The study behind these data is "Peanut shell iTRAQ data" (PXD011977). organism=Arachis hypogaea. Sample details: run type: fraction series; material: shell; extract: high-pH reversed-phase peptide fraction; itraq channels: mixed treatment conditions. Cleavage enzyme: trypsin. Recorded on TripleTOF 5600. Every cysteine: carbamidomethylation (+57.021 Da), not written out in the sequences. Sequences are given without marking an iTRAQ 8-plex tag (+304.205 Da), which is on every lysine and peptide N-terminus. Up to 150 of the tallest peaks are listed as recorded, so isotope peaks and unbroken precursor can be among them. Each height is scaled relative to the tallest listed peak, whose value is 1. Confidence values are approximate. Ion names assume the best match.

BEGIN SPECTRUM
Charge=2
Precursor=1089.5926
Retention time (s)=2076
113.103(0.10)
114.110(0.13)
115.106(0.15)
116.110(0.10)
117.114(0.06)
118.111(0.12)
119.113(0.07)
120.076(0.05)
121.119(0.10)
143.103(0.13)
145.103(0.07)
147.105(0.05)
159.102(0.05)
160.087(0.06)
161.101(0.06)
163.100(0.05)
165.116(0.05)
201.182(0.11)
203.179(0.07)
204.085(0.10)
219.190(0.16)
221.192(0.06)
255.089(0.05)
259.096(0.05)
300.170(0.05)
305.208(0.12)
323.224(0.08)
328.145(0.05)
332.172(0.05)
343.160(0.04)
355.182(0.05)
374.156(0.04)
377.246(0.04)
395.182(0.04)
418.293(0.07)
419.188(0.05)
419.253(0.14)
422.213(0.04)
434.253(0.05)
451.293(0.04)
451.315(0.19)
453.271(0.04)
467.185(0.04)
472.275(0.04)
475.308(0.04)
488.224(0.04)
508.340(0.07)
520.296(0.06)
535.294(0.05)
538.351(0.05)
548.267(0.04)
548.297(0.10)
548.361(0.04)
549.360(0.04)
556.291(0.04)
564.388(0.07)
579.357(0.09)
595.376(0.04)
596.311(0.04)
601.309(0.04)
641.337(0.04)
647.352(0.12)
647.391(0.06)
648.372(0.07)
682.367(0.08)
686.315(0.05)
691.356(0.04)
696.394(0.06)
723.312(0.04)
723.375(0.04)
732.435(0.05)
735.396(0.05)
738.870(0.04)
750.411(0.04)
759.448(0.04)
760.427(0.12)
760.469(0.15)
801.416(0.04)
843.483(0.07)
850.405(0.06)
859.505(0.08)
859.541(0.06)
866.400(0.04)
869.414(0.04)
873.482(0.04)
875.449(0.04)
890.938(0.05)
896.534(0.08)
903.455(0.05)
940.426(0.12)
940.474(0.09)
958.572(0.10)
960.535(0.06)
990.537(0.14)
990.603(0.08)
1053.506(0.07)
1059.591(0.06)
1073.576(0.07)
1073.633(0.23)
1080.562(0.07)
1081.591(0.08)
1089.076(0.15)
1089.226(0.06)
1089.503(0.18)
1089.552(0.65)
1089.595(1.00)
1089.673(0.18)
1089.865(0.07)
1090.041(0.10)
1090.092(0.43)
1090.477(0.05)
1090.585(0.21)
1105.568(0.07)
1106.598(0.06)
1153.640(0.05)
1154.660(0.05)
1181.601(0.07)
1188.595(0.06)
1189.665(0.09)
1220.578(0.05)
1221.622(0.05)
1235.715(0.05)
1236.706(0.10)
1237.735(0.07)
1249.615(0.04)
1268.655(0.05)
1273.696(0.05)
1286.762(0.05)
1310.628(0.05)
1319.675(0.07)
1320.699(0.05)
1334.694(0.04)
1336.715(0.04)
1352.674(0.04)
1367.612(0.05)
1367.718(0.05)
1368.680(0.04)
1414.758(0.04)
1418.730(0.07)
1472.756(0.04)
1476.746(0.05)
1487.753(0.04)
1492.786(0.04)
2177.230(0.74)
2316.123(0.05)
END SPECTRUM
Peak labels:
ion	m/z
reporter ion	113.10
reporter ion	114.11
reporter ion	115.11
reporter ion	116.11
reporter ion	117.11
reporter ion	118.11
reporter ion	119.11
reporter ion	121.12
b1	419.25
y1	451.32
a2	520.30
y2	538.35
b2	548.30
y3	595.38
b3	647.35
y5	843.48
b5	859.51
b6	958.57
y6	990.54
b7	1073.63
parent^2	1089.60
y7	1105.57
y8	1220.58
y9	1319.68
y10	1418.73
Top hit: NEVIVVDN(deam)FFTGSK 0.98
Formula: C85[13C]14H156N22[15N]2O30 | Calculated monoisotopic mass: 2177.1830 Da | Mass error: -5.6 ppm | Matched intensity: 27%